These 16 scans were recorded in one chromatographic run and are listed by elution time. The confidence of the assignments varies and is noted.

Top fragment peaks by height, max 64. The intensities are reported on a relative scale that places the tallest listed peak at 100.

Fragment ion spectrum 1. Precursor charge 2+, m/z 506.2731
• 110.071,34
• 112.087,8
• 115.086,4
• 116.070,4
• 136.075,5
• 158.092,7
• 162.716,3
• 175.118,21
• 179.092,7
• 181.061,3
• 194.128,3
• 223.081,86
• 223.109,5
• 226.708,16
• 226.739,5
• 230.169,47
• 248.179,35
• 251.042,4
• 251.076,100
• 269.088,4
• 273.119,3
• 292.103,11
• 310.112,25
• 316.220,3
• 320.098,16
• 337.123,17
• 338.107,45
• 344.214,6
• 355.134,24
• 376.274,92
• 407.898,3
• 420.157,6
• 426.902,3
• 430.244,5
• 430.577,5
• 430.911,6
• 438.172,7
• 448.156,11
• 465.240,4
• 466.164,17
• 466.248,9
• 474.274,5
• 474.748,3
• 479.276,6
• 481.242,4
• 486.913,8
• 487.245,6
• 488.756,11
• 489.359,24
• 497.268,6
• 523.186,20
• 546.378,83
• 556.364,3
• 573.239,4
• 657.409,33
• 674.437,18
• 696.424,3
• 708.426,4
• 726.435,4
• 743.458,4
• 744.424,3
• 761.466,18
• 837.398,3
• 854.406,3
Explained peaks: no ion series assigned
Rank 1: no confident match

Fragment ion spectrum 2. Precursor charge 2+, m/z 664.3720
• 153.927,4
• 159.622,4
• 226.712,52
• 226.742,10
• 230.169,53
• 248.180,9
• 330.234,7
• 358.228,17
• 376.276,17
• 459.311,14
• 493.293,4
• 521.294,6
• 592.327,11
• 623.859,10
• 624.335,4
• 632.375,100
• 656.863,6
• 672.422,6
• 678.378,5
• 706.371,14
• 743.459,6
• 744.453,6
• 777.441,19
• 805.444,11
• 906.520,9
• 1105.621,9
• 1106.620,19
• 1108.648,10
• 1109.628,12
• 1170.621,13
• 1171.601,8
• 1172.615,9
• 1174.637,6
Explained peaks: {"y1": 376.276, "b1": 358.228, "b2": 521.294, "b3": 592.327, "b4": 706.371, "b5": 805.444, "y2-64": 459.311, "y4-64": 672.422, "y5-64": 743.459, "y6-64": 906.520, "a1": 330.234, "a2": 493.293, "a4": 678.378, "a5": 777.441, "precursor-64^2": 632.375, "cleaved tag": 230.169}
Rank 1: [TMT6plex]-QYANVM[Oxidation]K[TMT6plex] - secure
Elemental formula: C53[13C]8H100N12[15N]2O16S; Mass error: -5.8 ppm; Share of listed intensity explained: 61%; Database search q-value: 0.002; Residues whose order the peaks leave open: none

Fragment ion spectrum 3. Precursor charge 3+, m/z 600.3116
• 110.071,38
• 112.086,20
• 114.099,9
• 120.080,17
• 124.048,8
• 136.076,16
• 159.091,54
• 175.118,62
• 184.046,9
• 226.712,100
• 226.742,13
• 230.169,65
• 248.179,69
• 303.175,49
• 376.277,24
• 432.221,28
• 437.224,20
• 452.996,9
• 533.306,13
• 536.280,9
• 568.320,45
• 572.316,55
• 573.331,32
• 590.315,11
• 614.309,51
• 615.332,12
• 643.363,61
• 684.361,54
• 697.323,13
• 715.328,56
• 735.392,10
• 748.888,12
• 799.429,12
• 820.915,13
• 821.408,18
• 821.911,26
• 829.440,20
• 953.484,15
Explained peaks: {"y1": 175.118, "y2": 303.175, "y3": 432.221, "y6": 715.328, "y10^2": 614.309, "b4": 572.316, "b5": 643.363, "b6": 829.440, "b11^2": 684.361, "b12^2": 748.888, "y6-18": 697.323, "y8-17": 953.484, "immonium R-17": 112.086, "immonium W": 159.091, "cleaved tag": 230.169}
Rank 1: [TMT6plex]-GAVDAWVRPADEQR - favoured

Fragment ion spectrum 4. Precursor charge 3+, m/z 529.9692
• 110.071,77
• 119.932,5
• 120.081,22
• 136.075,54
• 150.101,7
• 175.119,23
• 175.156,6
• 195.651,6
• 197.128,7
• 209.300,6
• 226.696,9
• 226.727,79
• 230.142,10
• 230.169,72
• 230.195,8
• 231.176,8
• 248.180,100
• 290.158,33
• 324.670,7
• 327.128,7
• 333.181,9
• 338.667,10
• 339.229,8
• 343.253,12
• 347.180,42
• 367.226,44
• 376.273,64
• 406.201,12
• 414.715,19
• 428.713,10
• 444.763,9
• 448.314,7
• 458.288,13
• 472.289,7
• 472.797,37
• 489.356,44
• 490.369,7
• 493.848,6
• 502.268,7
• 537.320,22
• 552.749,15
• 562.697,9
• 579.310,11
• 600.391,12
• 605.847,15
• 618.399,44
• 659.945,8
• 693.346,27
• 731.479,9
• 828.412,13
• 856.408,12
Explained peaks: no ion series assigned
Rank 1: no peptide assigned

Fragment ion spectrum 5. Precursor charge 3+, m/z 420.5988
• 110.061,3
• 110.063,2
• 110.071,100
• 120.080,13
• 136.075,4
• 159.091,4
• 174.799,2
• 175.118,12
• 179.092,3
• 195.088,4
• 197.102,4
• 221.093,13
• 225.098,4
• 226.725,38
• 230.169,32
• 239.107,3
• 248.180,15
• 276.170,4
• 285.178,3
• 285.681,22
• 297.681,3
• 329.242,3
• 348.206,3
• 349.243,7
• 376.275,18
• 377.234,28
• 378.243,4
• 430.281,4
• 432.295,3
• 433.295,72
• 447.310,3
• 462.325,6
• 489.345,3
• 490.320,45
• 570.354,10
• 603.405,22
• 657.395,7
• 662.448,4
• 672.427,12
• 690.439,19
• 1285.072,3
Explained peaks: {"y1": 376.275, "y2": 433.295, "y3": 570.354, "y3^2": 285.681, "y4": 657.395, "b1": 377.234, "b2": 490.320, "b3": 603.405, "b4": 690.439, "b4-18": 672.427, "a1": 349.243, "a2": 462.325, "a4": 662.448, "HG internal": 195.088, "SH-28 internal": 197.102, "SH internal": 225.098, "immonium H": 110.071, "immonium F": 120.080, "cleaved tag": 230.169, "b1 isotope": 378.243}
Rank 1: [TMT6plex]-FLLSHGK[TMT6plex] - probable
Elemental formula: C54[13C]8H100N12[15N]2O13; Mass error: -4.6 ppm; Share of listed intensity explained: 77%; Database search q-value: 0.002; Residues whose order the peaks leave open: none

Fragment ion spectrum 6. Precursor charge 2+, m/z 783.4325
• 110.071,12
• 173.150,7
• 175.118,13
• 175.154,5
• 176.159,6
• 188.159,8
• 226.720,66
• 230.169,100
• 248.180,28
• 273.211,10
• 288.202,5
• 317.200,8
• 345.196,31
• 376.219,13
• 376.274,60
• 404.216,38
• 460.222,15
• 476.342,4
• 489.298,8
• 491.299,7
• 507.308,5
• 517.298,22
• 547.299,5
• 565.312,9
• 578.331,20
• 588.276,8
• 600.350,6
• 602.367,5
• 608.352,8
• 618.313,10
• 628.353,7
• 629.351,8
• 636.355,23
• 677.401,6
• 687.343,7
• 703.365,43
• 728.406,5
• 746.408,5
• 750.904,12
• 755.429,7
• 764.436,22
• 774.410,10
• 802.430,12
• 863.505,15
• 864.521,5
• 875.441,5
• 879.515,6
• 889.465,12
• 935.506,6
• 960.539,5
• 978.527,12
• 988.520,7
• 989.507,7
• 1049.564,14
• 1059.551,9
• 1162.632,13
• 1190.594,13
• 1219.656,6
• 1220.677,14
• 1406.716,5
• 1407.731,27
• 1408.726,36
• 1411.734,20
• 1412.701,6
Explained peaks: {"y1": 376.274, "y2": 507.308, "y3": 578.331, "y6": 879.515, "b1": 345.196, "b2": 460.222, "b3": 588.276, "b4": 687.343, "b5": 774.410, "b6": 875.441, "b7": 988.520, "b8": 1059.551, "b9": 1190.594, "y2-18": 489.298, "y7-18": 960.539, "a1": 317.200, "cleaved tag": 230.169, "b7 isotope": 989.507}
Rank 1: [TMT6plex]-DDQVSTIAMK[TMT6plex] - secure
Elemental formula: C61[13C]8H118N14[15N]2O22S; Mass error: -2.0 ppm; Share of listed intensity explained: 34%; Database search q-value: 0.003; Residues whose order the peaks leave open: none

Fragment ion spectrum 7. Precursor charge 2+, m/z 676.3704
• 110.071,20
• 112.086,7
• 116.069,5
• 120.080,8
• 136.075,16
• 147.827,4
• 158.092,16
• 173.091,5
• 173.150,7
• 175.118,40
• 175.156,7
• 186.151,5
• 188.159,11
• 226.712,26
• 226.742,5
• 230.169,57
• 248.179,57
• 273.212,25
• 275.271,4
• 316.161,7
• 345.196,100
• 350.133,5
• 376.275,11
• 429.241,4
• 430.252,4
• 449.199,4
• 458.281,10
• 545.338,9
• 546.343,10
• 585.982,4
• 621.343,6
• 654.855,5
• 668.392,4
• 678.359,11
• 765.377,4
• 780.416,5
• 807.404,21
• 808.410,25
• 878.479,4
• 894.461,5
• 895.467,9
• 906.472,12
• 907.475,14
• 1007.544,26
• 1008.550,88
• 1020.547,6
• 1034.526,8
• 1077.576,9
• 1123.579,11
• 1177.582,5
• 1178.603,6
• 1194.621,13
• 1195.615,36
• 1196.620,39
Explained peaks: {"y1": 175.118, "y5": 545.338, "y8": 1008.550, "b3": 458.281, "b4": 621.343, "b5": 807.404, "b6": 894.461, "b7": 1007.544, "b9": 1177.582, "y1-17": 158.092, "a3": 430.252, "immonium R-17": 112.086, "immonium Y": 136.075, "b9 isotope": 1178.603}
Rank 1: [TMT6plex]-GGNYWSLGLR - favoured

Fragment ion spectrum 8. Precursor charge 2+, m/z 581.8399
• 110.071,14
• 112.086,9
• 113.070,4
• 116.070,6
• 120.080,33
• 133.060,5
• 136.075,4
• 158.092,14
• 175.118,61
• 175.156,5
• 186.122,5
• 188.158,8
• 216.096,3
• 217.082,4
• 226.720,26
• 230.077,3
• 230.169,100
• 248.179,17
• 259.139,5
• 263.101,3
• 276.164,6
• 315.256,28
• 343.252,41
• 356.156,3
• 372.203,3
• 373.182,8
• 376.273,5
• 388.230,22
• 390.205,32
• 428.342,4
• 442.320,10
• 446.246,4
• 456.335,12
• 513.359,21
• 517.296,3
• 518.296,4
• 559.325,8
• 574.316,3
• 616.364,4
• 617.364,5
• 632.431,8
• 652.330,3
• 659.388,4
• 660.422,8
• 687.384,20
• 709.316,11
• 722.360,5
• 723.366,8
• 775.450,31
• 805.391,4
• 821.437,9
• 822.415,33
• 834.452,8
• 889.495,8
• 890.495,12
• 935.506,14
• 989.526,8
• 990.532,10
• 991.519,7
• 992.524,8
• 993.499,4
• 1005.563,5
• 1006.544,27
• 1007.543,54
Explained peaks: no ion series assigned
Rank 1: unassigned
Part of the spectrum fits: [TMT6plex]-IIGFDNTR/2 at m/z 582.83, with y1 175.118, y2 276.164, y3 390.205, b2 456.335, b3 513.359, b4 660.422, y6 709.316, b5 775.450, y7 822.415, b6 889.495

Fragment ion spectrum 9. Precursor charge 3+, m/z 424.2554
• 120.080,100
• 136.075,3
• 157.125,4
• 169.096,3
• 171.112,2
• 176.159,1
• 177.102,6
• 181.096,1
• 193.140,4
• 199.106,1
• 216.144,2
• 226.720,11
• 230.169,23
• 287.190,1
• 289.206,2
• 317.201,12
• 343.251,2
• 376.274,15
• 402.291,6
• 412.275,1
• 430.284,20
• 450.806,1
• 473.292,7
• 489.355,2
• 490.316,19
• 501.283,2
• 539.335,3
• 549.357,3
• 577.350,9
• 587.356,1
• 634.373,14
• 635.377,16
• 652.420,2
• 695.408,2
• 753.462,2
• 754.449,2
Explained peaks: {"y1": 376.274, "y2": 490.316, "b1": 317.201, "b2": 430.284, "b3": 577.350, "b4": 634.373, "y2-17": 473.292, "b2-18": 412.275, "a1": 289.206, "a2": 402.291, "a3": 549.357, "immonium F": 120.080, "cleaved tag": 230.169}
Rank 1: [TMT6plex]-SIFGFNK[TMT6plex] - favoured or [TMT6plex]-SLFGFNK[TMT6plex] - outside chance

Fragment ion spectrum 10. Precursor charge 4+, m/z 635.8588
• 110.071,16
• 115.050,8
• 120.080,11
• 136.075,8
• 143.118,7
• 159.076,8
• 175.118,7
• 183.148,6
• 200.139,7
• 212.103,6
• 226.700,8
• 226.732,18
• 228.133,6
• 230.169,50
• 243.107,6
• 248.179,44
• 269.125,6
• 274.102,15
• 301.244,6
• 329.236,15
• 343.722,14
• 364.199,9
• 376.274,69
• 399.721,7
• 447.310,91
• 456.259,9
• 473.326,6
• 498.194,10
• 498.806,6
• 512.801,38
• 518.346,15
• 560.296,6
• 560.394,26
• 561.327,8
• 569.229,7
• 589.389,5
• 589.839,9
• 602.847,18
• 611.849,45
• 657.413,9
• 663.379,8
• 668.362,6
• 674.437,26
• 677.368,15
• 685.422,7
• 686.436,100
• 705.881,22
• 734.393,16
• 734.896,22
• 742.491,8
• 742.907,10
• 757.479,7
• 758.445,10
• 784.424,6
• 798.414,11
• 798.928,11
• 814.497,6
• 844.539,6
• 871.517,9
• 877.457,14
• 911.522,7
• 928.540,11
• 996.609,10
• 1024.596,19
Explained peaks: no ion series assigned
Rank 1: not identified

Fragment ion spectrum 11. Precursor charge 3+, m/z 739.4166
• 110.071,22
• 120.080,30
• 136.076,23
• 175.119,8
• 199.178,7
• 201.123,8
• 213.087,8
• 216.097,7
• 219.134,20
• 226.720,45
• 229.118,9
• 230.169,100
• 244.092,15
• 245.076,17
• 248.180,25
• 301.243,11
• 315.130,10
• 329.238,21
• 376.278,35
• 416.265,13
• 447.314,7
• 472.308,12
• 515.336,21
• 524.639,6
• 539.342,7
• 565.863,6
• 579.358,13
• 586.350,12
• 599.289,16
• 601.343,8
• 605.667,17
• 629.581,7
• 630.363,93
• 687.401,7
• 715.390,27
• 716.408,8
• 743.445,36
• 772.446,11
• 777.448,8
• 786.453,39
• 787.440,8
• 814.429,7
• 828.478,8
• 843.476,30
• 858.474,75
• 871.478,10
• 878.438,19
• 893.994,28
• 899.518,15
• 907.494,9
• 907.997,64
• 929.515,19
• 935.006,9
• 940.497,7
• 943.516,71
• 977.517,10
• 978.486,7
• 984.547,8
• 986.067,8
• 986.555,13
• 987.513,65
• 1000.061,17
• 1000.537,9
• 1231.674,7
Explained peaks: no ion series assigned
Rank 1: no peptide assigned
Part of the spectrum fits: [TMT6plex]-VSVDLDELNK[TMT6plex]NEALLS/3 at m/z 739.75, with y2 219.134, b2 416.265, b3 515.336, b4 630.363, b5 743.445, b6 858.474, b7 987.513

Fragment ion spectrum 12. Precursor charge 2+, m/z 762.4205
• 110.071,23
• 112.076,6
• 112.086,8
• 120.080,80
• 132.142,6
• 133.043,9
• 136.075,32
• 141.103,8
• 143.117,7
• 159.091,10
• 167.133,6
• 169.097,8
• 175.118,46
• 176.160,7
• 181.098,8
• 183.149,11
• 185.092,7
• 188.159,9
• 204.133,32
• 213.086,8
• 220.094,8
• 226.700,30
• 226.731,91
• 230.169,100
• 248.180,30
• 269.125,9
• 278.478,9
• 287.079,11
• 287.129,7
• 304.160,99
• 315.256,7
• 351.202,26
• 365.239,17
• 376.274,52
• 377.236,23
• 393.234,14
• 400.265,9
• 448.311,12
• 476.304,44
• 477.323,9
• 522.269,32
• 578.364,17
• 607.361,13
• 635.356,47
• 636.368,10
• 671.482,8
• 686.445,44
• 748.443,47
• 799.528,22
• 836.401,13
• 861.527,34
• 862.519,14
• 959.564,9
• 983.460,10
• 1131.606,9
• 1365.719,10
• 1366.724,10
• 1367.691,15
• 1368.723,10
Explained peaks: {"y1": 175.118, "y2": 304.160, "y9": 1131.606, "b1": 393.234, "b2": 522.269, "b3": 635.356, "b4": 748.443, "b5": 861.527, "y2-17": 287.129, "a1": 365.239, "a3": 607.361, "immonium R-17": 112.086, "immonium F": 120.080, "immonium Y": 136.075, "cleaved tag": 230.169, "b3 isotope": 636.368, "b5 isotope": 862.519}
Rank 1: [TMT6plex]-YELLIFPDER - probable
Elemental formula: C69[13C]4H111N14[15N]O20; Mass error: +2.0 ppm; Share of listed intensity explained: 46%; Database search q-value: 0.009; Residues whose order the peaks leave open: F6-D8

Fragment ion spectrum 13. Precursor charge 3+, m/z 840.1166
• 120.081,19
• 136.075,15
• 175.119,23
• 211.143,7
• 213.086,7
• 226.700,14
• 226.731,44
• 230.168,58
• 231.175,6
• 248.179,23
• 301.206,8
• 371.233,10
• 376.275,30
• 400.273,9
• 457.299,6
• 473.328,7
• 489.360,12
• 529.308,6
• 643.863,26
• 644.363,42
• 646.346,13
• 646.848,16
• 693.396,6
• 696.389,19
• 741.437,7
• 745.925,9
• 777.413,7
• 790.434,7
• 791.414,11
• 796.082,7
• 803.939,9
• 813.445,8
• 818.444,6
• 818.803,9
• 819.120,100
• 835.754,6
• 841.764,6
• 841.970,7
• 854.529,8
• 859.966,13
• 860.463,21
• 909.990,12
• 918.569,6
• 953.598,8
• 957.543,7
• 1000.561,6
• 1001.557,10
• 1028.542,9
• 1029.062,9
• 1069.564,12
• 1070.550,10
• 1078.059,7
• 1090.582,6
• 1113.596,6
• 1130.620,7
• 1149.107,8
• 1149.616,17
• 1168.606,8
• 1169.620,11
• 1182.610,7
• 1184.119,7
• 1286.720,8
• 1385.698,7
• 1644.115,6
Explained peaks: no ion series assigned
Rank 1: none found

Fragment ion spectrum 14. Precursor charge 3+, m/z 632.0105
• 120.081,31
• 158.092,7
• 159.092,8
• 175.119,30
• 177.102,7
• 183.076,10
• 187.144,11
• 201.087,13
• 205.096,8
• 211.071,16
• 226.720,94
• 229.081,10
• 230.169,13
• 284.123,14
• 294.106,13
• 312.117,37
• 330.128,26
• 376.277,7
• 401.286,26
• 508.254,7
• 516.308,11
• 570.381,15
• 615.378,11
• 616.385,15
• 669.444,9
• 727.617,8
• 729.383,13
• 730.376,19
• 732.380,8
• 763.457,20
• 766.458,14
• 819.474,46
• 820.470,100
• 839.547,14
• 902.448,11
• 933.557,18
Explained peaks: no ion series assigned
Rank 1: unknown

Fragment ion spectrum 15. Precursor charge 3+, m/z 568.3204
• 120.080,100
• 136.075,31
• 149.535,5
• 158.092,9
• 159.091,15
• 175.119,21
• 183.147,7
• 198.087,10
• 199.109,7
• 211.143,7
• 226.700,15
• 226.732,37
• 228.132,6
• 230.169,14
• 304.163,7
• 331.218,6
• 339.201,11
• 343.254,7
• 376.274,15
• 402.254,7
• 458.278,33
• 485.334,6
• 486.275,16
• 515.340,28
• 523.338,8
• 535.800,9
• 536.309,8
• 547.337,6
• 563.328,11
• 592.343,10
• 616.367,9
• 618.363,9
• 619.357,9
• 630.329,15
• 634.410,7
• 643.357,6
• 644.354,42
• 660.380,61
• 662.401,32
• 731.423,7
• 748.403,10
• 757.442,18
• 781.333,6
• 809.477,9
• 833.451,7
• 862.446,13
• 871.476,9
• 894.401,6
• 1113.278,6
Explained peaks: {"y1": 175.119, "y4": 563.328, "y5": 660.380, "y6": 731.423, "b1": 343.254, "b2": 458.278, "b3": 644.354, "b4": 757.442, "b5": 871.476, "y1-17": 158.092, "y5-17": 643.357, "a3": 616.367, "PL-28 internal": 183.147, "PL internal": 211.143, "LN internal": 228.132, "PLQ internal": 339.201, "PLQF internal": 486.275, "immonium F": 120.080, "immonium W": 159.091, "cleaved tag": 230.169}
Rank 1: [TMT6plex]-LDWLNTAPLQFR - probable
Elemental formula: C77[13C]4H124N19[15N]O20; Mass error: -0.7 ppm; Share of listed intensity explained: 55%; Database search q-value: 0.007; Residues whose order the peaks leave open: L9-F11

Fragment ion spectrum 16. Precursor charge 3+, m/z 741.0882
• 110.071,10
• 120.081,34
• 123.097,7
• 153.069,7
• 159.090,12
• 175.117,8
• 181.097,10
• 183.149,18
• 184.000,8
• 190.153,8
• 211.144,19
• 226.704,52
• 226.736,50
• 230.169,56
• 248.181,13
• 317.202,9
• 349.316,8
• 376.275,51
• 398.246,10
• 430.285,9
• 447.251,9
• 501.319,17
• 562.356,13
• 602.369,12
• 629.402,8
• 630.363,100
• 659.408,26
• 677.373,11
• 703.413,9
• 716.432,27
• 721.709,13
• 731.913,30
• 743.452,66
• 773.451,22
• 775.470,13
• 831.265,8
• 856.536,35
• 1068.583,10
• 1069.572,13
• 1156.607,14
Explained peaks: no ion series assigned
Rank 1: no confident match

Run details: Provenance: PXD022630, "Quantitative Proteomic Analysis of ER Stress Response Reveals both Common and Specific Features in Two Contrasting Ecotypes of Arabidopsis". In terms of species, the sample is from Arabidopsis thaliana. Sample conditions: material: whole seedlings. Protein digestion was performed with trypsin. Setup: Q Exactive, HCD.